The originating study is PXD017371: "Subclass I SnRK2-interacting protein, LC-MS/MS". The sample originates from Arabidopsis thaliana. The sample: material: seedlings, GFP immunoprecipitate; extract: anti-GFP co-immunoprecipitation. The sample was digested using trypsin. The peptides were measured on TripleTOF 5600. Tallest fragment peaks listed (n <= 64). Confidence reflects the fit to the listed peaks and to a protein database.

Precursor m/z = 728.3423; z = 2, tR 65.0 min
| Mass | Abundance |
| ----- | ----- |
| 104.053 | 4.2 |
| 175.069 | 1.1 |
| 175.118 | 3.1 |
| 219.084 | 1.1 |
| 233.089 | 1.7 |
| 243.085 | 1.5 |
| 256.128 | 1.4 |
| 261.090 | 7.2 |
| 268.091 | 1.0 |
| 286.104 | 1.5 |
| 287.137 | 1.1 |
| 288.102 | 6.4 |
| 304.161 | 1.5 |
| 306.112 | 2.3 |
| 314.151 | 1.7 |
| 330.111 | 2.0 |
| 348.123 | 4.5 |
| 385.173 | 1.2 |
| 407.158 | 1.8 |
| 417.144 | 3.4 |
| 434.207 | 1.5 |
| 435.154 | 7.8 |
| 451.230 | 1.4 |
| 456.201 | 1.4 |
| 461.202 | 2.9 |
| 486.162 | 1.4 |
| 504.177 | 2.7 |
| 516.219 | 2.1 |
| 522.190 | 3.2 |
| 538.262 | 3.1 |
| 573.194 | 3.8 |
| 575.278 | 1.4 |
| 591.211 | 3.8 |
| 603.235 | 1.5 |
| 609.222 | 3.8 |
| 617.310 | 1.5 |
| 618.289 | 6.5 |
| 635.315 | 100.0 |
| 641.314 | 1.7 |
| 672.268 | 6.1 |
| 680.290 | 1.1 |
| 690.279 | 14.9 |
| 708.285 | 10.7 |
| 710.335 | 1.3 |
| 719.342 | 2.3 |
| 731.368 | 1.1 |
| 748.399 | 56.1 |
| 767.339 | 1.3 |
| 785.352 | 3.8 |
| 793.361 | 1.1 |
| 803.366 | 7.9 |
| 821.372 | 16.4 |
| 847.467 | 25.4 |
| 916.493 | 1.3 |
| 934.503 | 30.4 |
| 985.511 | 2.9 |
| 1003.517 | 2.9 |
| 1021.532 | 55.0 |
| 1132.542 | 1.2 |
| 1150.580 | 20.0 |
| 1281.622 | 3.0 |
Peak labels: imm(M) (104.053), b2 (175.069), y1 (175.118), internal-ME (261.090), y2-NH3 (287.137), b3-H2O (288.102), y2 (304.161), b3 (306.112), internal-SME-H2O (330.111), internal-SME (348.123), a4 (407.158), b4-H2O (417.144), y3-NH3 (434.207), b4 (435.154), y3 (451.230), internal-PSFE (461.202), b5-H2O (504.177), b5 (522.190), y4 (538.262), b6-H2O (591.211), b6 (609.222), y5-H2O (617.310), y5-NH3 (618.289), y5 (635.315), y11++ (641.314), a7 (680.290), b7-H2O (690.279), b7 (708.285), prec-H2O++ (719.342), y6-NH3 (731.368), y6 (748.399), b8-H2O (803.366), b8 (821.372), y7 (847.467), y8-H2O (916.493), y8 (934.503), y9-H2O (1003.517), y9 (1021.532), y10 (1150.580), y11 (1281.622)
Top candidate: SSMESSVIPSFER (secure)
Modifications: none
Molecular formula: C61H98N16O23S
Theoretical neutral mass: 1454.6711 Da
Precursor mass error: -0.8 ppm
Explained intensity: 91%
Cleavages seen: 11 of 12
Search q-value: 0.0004
Order not fixed by the main ion series: none